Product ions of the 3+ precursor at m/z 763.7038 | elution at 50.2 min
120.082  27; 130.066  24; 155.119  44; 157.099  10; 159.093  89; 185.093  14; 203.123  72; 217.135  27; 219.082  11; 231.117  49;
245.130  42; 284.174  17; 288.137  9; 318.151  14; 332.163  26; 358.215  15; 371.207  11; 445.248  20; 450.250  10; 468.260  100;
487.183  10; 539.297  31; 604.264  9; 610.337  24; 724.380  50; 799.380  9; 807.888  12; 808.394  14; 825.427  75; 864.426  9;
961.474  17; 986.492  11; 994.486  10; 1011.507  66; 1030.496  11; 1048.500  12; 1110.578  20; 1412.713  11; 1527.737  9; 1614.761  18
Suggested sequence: VMSPFLSN(+0.98)GSSAVWTNAAPSHK
Probability: 95%
Other contenders: n/a
Mods: deamidation on N8; Chemical formula: C101H153N27O32S; Cleavages seen: 15 of 21; Order not shown by the fragments: V1-M2, P4-F5, G9-A12, H21-K22
Peaks accounted for: {"468.260": "y4+", "159.093": "Imm-W", "825.427": "y8+", "203.123": "a2+", "1011.507": "y9+", "724.380": "y7+", "231.117": "b2+", "245.130": "int PF", "539.297": "y5+", "120.082": "Imm-F", "217.135": "int PF-CO", "332.163": "int SPF", "610.337": "y6+", "445.248": "int SPFL", "1110.578": "y10+", "1614.761": "y16+", "284.174": "y2+", "358.215": "int PFL", "185.093": "int SP", "808.394": "y8-NH3+", "318.151": "b3+", "807.888": "y16++", "1412.713": "y14+", "219.082": "int MS", "371.207": "y3+", "986.492": "y19++", "994.486": "y9-NH3+", "450.250": "y4-H2O+", "157.099": "int SP-CO", "1527.737": "y15+", "864.426": "y17++", "799.380": "y16-NH3++", "288.137": "int WT"}

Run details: Protein digestion was performed with trypsin. The peptide ions were fragmented by HCD; the mass spectrometer was Orbitrap Exploris 480.